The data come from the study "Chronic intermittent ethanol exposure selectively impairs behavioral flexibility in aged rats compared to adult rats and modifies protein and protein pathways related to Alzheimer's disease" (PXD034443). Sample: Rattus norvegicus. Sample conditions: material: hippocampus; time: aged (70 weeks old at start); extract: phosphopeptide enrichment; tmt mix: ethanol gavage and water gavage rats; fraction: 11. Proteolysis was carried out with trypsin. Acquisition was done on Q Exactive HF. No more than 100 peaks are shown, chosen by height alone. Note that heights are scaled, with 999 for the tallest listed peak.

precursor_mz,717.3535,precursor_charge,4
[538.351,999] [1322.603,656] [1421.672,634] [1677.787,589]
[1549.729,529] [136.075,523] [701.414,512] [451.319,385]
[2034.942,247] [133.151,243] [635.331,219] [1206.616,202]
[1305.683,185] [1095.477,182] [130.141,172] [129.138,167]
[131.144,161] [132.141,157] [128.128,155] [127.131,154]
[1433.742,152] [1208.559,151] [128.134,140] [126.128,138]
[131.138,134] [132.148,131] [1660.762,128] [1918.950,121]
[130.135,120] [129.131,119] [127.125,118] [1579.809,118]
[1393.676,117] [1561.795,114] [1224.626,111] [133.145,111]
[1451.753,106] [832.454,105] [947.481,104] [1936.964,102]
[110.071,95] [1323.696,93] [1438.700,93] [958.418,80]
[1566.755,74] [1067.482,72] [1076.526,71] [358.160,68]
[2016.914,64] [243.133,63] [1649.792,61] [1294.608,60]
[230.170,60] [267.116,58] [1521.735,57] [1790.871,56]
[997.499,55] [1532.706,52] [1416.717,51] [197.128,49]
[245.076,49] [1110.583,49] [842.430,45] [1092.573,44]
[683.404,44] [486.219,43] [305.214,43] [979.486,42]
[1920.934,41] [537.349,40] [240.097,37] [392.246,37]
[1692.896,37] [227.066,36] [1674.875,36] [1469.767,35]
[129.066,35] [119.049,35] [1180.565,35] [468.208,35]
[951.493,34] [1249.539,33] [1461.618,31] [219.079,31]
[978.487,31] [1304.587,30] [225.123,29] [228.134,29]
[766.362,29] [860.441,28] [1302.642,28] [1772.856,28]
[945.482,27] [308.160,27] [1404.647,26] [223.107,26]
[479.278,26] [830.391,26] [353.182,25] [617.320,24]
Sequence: [+304.2071]-SSSS[+79.9663]PQHLNVQQLEDMYSK[+304.2071] [medium]; [+304.2071]-SSS[+79.9663]SPQHLNVQQLEDMYSK[+304.2071] [very low]
Neutral mass: 2865.385 Da
Fragment ions (first sequence):
451.319 y_1
538.351 y_2
701.414 y_3
832.454 y_4
947.481 y_5
1076.526 y_6
392.246 b_1
479.278 b_2
958.418 b_6
1095.477 b_7
1208.559 b_8
1322.603 b_9
1421.672 b_10
1549.729 b_11
1677.787 b_12
1790.871 b_13
2034.942 b_15
683.404 y_3-H2O
635.331 b_4-H3PO4
860.441 b_6-H3PO4
997.499 b_7-H3PO4
1110.583 b_8-H3PO4
1224.626 b_9-H3PO4
1304.587 b_9-H2O
1323.696 b_10-H3PO4
1404.647 b_10-NH3
1451.753 b_11-H3PO4
1532.706 b_11-NH3
766.362 b_11-H2O++
1579.809 b_12-H3PO4
1660.762 b_12-NH3
830.391 b_12-H2O++
1692.896 b_13-H3PO4
1772.856 b_13-H2O
1936.964 b_15-H3PO4
2016.914 b_15-H2O
1067.482 a_7
1180.565 a_8
1294.608 a_9
1393.676 a_10
1521.735 a_11
1649.792 a_12
225.123 internal LE-H2O
227.066 internal ED-H2O
228.134 internal LN
243.133 internal LE
245.076 internal ED
358.160 internal LED
486.219 internal QLED
110.071 immonium H
136.075 immonium Y
305.214 tag ion
126.128 reporter ion
127.125 reporter ion
127.131 reporter ion
128.128 reporter ion
128.134 reporter ion
129.131 reporter ion
129.138 reporter ion
130.135 reporter ion
130.141 reporter ion
131.138 reporter ion
131.144 reporter ion
132.141 reporter ion
132.148 reporter ion
133.145 reporter ion
133.151 reporter ion